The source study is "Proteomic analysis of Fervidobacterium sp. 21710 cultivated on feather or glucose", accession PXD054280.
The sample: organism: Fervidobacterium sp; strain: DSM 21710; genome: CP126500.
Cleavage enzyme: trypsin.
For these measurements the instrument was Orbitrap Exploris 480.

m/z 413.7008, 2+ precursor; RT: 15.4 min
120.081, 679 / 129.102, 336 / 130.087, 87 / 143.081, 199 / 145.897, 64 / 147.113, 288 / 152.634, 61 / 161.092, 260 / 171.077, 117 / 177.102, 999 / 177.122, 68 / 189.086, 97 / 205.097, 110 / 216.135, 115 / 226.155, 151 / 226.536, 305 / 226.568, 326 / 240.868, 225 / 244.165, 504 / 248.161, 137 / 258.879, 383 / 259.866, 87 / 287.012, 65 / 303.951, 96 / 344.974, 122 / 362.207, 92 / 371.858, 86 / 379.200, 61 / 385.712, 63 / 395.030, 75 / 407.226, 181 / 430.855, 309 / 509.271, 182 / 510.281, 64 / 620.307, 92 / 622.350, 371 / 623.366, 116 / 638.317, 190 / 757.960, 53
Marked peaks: 147.11 -> y1 | 248.16 -> y2 | 362.21 -> y3 | 509.27 -> y4 | 638.32 -> y5 | 189.09 -> b2 | 129.10 -> y1-H2O | 130.09 -> y1-NH3 | 620.31 -> y5-H2O | 171.08 -> b2-H2O | 161.09 -> a2 | 120.08 -> Imm-F
Ranked matches:
* STEFNTK, probability 0.98
Chemical formula: C35H55N9O14; Intensity explained: 33%; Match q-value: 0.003; Precursor neutral mass: 825.387 Da